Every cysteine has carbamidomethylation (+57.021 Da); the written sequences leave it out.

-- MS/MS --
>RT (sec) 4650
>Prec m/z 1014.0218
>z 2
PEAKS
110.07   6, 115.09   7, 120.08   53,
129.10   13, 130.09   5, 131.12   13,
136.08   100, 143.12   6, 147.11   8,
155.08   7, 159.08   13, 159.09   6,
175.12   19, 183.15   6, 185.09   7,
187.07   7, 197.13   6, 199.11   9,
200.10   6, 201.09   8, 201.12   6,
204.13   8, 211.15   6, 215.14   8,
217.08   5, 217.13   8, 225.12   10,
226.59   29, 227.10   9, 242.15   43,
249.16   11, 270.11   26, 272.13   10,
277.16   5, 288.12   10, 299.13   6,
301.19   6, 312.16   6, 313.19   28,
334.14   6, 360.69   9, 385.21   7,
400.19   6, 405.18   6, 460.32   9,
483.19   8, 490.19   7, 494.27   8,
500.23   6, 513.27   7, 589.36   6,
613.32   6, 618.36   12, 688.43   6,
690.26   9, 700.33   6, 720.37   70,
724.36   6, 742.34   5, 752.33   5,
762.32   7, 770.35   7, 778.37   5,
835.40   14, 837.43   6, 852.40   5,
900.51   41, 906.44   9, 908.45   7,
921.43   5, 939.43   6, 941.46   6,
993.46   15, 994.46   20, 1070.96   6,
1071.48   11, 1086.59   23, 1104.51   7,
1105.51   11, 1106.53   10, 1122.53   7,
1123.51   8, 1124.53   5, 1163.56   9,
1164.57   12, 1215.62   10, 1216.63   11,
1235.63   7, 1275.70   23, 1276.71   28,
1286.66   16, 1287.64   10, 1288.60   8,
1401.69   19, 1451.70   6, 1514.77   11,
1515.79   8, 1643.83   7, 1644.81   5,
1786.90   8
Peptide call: LQAAELDAEWPDVESLIK - 0.99
Elemental formula: C91H143N21O31
Mass error: +1.6 ppm
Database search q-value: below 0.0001
Order not shown by the fragments: L1-Q2, P11-D12, S15-I17
Ion assignments: y1-H2O 129.10, y1-NH3 130.09, y1 147.11, W immonium 159.09, b2-NH3 225.12, b2 242.15, internal AAE 272.13, internal PDV 312.16, b3 313.19, internal AAEL 385.21, internal QAAE 400.19, y4 460.32, b5 513.27, y5 589.36, y6 688.43, b7-NH3 724.36, y8 900.51, b9 941.46, y9 1086.59, y10 1215.62, y10 M+1 1216.63, y11 1286.66, y12 1401.69, y13 1514.77, y14 1643.83

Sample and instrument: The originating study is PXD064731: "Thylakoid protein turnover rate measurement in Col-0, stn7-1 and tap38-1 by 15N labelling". Biological source: Arabidopsis thaliana. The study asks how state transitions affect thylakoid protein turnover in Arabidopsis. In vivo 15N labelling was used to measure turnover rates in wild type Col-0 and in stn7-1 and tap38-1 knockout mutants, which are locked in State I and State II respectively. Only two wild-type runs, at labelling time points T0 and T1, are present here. Thylakoid proteins reduced (TCEP), alkylated (iodoacetamide), trypsin in-solution digest, C18 desalting; nano-LC (Ultimate 3000, PepMap C18) on Orbitrap Exploris 240 with a long acetonitrile gradient; 15N metabolic labelling for turnover. Sample details: strain: Col-0; genotype: wild type; treatment: 15N metabolic labelling. Proteins were proteolysed with trypsin. The spectra come from Orbitrap Exploris 240, and fragmentation was by HCD.